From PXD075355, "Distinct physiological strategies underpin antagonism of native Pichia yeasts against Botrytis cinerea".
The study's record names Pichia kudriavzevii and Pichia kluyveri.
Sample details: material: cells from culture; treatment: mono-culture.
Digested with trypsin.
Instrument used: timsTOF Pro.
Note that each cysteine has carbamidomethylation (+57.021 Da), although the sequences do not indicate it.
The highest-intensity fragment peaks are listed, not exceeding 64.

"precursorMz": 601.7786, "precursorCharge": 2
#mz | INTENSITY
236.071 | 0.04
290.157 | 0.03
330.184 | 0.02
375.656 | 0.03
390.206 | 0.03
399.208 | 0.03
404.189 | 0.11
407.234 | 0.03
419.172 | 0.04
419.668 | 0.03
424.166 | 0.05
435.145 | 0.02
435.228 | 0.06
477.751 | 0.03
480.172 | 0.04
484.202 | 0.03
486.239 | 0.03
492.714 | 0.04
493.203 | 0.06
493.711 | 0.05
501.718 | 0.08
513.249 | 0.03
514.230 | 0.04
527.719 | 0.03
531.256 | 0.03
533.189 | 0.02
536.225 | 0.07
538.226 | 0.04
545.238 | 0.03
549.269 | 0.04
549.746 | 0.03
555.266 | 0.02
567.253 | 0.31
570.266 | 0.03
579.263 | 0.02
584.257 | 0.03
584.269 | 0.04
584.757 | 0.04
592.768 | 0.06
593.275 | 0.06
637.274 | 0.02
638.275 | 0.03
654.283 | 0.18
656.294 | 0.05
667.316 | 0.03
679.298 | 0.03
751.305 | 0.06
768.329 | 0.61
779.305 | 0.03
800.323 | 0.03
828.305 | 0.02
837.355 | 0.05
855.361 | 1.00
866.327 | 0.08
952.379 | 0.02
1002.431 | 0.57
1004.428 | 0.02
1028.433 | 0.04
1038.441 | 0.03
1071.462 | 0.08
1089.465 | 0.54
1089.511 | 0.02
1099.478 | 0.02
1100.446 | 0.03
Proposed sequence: ISFSNSYNDR
How sure: 99%
Competing matches: -
Error: +5.2 ppm | Bond coverage: 8 of 9 | Neutral mass: 1201.543 Da | Stretches of unproven order: N8-D9
Peaks accounted for: 855.361 is y7+, 768.329 is y6+, 1002.431 is y8+, 1089.465 is y9+, 567.253 is y4+, 654.283 is y5+, 404.189 is y3+, 501.718 is y8++, 1071.462 is y9-H2O+, 536.225 is y9-H2O++, 593.275 is precursor-H2O++ iso1, 751.305 is y6-NH3+, 435.228 is b4+, 592.768 is precursor-H2O++, 493.203 is y8-NH3++, 837.355 is y7-H2O+, 492.714 is y8-H2O++, 549.269 is b5+, 1028.433 is b9+, 480.172 is SYND internal, 419.668 is y7-NH3++, 545.238 is y9++, 531.256 is b5-H2O+, 330.184 is b3-H2O+